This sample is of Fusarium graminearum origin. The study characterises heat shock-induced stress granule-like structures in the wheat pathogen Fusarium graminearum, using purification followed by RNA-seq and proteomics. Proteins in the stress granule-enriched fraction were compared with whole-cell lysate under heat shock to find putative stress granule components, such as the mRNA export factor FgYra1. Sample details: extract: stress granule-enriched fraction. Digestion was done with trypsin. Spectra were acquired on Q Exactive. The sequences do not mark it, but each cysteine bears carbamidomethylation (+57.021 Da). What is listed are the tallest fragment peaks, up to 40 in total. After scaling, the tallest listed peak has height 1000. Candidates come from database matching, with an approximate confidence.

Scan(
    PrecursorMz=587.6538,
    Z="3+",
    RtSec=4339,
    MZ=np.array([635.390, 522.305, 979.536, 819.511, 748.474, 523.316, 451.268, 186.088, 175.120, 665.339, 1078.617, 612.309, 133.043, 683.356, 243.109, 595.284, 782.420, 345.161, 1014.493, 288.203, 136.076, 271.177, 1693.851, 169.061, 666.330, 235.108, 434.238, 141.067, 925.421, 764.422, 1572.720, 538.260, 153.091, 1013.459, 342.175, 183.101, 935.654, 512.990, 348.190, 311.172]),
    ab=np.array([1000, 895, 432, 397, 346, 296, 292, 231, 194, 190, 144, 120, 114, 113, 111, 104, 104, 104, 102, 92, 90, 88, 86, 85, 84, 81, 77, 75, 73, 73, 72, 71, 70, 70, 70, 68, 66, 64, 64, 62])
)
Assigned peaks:
- imm(C(cam)), 133.043
- imm(Y), 136.076
- b2-NH3, 169.061
- y1, 175.120
- b2, 186.088
- internal AY, 235.108
- b3, 243.109
- y2-NH3, 271.177
- y2, 288.203
- internal CAL, 345.161
- internal LAY, 348.190
- y3-NH3, 434.238
- y3, 451.268
- y4, 522.305
- b7-NH3, 595.284
- b7, 612.309
- y5, 635.390
- b8-H2O, 665.339
- b8-NH3, 666.330
- b8, 683.356
- y6, 748.474
- b9, 782.420
- y7, 819.511
- b10-NH3, 925.421
- y8, 979.536
- y9, 1078.617
Match: GQGLGQAAVCALLAYIR (almost certain)
Modifications: only the fixed ones
Monoisotopic mass: 1759.9403 Da
Precursor mass error: -0.4 ppm
Share of listed intensity explained: 82%
Backbone bonds with an ion: 12 of 16
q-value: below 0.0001
Precursor neutral mass: 1759.940 Da